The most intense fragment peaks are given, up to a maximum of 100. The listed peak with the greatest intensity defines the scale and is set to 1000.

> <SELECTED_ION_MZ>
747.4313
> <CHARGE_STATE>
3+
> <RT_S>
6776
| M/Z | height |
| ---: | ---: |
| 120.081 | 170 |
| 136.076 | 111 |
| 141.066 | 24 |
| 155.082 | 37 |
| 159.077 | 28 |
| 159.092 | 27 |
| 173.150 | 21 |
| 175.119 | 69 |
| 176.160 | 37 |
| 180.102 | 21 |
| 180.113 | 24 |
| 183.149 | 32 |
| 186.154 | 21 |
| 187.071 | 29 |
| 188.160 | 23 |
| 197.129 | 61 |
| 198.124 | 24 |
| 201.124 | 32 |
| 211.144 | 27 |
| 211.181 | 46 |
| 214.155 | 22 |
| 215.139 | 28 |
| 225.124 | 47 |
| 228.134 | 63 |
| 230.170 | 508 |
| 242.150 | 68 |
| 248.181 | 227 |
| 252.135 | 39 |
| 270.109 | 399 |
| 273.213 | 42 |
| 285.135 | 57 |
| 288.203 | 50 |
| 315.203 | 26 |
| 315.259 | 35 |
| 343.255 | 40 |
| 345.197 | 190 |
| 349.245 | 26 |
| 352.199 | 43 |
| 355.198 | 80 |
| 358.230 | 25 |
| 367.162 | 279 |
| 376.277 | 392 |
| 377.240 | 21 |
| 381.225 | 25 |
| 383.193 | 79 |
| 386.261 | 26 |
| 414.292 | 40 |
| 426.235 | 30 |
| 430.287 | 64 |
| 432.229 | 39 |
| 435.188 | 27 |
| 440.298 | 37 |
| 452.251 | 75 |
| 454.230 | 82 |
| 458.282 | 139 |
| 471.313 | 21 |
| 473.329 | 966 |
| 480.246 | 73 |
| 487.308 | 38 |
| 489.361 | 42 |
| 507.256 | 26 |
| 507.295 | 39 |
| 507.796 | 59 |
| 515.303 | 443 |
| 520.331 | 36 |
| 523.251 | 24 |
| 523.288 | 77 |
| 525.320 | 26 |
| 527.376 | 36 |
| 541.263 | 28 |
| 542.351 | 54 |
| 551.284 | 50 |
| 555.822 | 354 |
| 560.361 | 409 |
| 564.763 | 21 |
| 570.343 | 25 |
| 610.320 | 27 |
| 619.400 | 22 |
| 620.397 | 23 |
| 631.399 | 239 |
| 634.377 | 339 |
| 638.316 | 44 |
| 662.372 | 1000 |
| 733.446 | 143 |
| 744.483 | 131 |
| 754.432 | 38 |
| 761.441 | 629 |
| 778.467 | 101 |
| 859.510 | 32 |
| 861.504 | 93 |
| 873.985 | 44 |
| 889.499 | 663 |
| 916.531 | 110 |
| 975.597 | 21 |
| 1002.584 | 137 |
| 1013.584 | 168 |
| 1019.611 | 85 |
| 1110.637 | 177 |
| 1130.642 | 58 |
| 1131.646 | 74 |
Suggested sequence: (tmt)-DLGFVQLQPPGDLASPK(tmt) 99%
Modifications: a TMT 6/10/11-plex tag on the N-terminus and a TMT 6/10/11-plex tag on K17
Formula: C97[13C]8H168N22[15N]2O29
Calculated monoisotopic mass: 2239.2618 Da
Mass error: +4.6 ppm
Bonds covered: 16 of 16
Organism: Mus musculus
Observed mass: 2239.272 Da
Assigned peaks:
- 376.277: y1
- 473.329: y2
- 560.361: y3
- 631.399: y4
- 744.483: y5
- 859.510: y6
- 916.531: y7
- 1013.584: y8
- 507.295: y8^2
- 1110.637: y9
- 555.822: y9^2
- 345.197: b1
- 458.282: b2
- 515.303: b3
- 662.372: b4
- 761.441: b5
- 889.499: b6
- 1002.584: b7
- 1130.642: b8
- 542.351: y3-H2O
- 430.287: a2
- 487.308: a3
- 634.377: a4
- 733.446: a5
- 861.504: a6
- 141.066: internal AS-H2O
- 155.082: internal PG
- 159.077: internal AS
- 214.155: internal QL-CO
- 228.134: internal VQ
- 242.150: internal QL
- 252.135: internal PPG
- 270.109: internal PGD
- 367.162: internal PPGD
- 383.193: internal PGDL
- 454.230: internal PGDLA
- 480.246: internal PPGDL
- 541.263: internal PGDLAS
- 551.284: internal PPGDLA
- 120.081: immonium F
- 230.170: tag ion
- 1131.646: b8 isotope

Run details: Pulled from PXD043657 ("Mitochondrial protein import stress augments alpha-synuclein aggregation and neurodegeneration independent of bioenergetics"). Sample origin: Mus musculus. Recorded for this sample: material: spinal cord, Triton X-100 insoluble fraction; extract: 0.5% Triton X-100 insoluble fraction. The digesting enzyme was trypsin. MS/MS acquired on Orbitrap Fusion Lumos.